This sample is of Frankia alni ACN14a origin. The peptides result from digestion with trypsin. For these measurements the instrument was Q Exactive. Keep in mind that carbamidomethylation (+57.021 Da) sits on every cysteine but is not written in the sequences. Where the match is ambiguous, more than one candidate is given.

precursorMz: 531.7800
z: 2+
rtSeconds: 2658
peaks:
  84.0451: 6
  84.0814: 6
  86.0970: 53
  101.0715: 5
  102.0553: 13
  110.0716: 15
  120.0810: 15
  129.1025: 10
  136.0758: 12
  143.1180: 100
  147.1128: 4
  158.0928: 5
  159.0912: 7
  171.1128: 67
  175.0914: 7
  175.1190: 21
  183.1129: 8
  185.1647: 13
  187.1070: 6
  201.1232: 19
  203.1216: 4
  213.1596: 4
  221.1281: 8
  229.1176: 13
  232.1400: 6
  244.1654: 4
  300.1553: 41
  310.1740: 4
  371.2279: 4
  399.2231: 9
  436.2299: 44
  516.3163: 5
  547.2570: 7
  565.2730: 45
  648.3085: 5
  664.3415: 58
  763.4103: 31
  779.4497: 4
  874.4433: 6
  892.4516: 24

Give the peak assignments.
- 175.1190: y1 +R
- 232.1400: y2 +G
- 436.2299: y4 +GF
- 565.2730: y5 +E
- 664.3415: y6 +V
- 763.4103: y7 +V
- 892.4516: y8 +E
- 171.1128: b2 +GI
- 300.1553: b3 +E
- 399.2231: b4 +V
- 158.0928: y1-NH3
- 547.2570: y5-H2O
- 874.4433: y8-H2O
- 143.1180: a2
- 371.2279: a4
- 201.1232: int. EV-CO
- 229.1176: int. EV
- 84.0451: imm(E-H2O)
- 86.0970: imm(L/I)
- 102.0553: imm(E)
- 120.0810: imm(F)

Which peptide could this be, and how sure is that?
GIEVVEGFGR
Probability: 0.90

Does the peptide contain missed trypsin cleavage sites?
None were missed.

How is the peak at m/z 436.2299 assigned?
The annotation at m/z 436.2299 is y4, which stands for the last 4 residues (GFGR), charge 1+.